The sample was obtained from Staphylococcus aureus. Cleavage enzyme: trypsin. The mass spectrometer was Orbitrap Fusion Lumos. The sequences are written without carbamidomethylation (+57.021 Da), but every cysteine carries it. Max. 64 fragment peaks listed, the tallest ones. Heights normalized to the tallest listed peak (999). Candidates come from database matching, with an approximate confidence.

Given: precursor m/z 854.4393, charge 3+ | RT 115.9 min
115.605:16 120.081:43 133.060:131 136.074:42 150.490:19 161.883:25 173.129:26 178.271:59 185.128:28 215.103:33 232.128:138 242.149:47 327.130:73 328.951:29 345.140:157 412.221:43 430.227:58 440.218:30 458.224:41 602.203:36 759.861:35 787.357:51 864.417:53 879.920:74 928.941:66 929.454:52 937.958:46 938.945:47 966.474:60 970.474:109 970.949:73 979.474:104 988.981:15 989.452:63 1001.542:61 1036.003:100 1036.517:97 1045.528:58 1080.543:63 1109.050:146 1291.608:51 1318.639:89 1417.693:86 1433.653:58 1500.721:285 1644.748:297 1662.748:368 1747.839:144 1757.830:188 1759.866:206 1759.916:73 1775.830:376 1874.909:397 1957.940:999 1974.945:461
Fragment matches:
133.06  y1
232.13  y2
345.14  b3
458.22  b4
1433.65  b12
1662.75  b15
1775.83  b16
1874.91  b17
937.96  b17(2+)
1080.54  b20(2+)
1109.05  b21(2+)
215.10  y2-NH3
327.13  b3-H2O
440.22  b4-H2O
787.36  b14-H2O(2+)
1644.75  b15-H2O
1757.83  b16-H2O
879.92  b16-NH3(2+)
928.94  b17-H2O(2+)
929.45  b17-NH3(2+)
1957.94  b18-H2O
979.47  b18-H2O(2+)
1036.00  b19-H2O(2+)
1036.52  b19-NH3(2+)
430.23  a4
1747.84  a16
185.13  internal-AI
242.15  internal-LAG
120.08  immonium F
Matches:
* ETNIPVFHDDQHGTAIVTLAGLVN | good, 90%
PTMs: none | Theoretical neutral mass: 2560.2922 Da | Mass error: +1.5 ppm | Bond coverage: 10 of 23 | Neutral mass: 2560.296 Da | Order not fixed by the main ion series: E1-N3, P5-H12, G13-A15, T18-A20